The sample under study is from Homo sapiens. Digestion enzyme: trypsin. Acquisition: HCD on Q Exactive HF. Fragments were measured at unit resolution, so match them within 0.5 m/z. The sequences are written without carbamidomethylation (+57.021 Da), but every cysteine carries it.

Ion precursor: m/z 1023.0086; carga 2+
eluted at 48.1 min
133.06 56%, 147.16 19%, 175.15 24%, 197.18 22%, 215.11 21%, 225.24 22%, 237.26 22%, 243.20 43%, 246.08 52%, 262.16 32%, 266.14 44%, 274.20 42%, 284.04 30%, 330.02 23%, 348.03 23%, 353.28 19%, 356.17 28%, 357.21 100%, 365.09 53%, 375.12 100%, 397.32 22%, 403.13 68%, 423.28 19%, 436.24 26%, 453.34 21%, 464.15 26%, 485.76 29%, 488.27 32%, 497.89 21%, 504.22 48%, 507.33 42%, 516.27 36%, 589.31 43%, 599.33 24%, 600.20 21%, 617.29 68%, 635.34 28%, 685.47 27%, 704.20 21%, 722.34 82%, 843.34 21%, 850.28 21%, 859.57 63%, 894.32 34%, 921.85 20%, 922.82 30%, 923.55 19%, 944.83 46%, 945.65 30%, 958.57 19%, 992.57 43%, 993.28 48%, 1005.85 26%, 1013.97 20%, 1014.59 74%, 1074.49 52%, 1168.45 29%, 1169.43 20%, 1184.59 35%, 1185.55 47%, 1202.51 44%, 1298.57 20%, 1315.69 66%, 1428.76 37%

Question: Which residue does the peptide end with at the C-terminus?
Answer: Lysine (K).

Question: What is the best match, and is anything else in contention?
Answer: LTCLELIQNTHSQSCLK (very strong, 99%)

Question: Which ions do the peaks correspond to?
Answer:
* 147.16 = y1
* 197.18 = b2-H2O
* 215.11 = b2
* 357.21 = b3-H2O
* 375.12 = b3
* 488.27 = b4
* 507.33 = y4
* 589.31 = a5
* 599.33 = b5-H2O
* 617.29 = b5
* 635.34 = y5
* 722.34 = y6
* 843.34 = b7
* 859.57 = y7
* 1013.97 = precursor-H2O++
* 1074.49 = y9
* 1202.51 = y10
* 1298.57 = y11-NH3
* 1315.69 = y11
* 1428.76 = y12

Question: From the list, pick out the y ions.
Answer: y1, y4, y5, y6, y7, y9, y10, y11 and y12.

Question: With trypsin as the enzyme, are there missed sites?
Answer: No.

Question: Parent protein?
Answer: Histone-lysine N-methyltransferase SETD2 (SETD2, Q9BYW2), residues 1752 to 1768.

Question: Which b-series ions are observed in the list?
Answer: b2, b3, b4, b5 and b7.